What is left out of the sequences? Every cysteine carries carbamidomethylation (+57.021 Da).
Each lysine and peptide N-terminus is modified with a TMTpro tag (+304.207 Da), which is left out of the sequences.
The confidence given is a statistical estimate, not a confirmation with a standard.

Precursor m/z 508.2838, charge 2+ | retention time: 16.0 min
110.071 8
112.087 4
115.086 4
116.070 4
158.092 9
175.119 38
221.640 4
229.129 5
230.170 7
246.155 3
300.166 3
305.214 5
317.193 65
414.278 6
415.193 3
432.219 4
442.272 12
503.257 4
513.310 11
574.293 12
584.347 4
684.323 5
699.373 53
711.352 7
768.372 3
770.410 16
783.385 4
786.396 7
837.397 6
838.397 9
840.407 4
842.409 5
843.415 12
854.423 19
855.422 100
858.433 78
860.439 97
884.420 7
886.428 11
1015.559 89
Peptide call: HAADAAR - very high
Modified residues: only the fixed ones; Share of listed intensity explained: 47%; Backbone bonds with an ion: 6 of 6; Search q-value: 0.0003; Protein match: Sodium/calcium exchanger 2 (Slc8a2, P48768); Organism: Rattus norvegicus; Order not fixed by the main ion series: none
Peak labels:
mz,ion
110.071,immonium H
112.087,immonium R-NH3
158.092,y1-NH3+
175.119,y1+
229.129,y2-NH3+
246.155,y2+
300.166,y3-NH3+
305.214,whole tag
317.193,y3+
414.278,a1+
415.193,y4-NH3+
432.219,y4+
442.272,b1+
503.257,y5+
513.310,b2+
574.293,y6+
584.347,b3+
699.373,b4+
770.410,b5+
1015.559,precursor+

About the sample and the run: Species of origin: Rattus norvegicus. The sample: material: hippocampus; time: aged (70 weeks old at start); extract: phosphopeptide enrichment; tmt mix: ethanol gavage and water gavage rats; fraction: 5. Peptides were generated by digestion with trypsin. Source instrument: Q Exactive HF.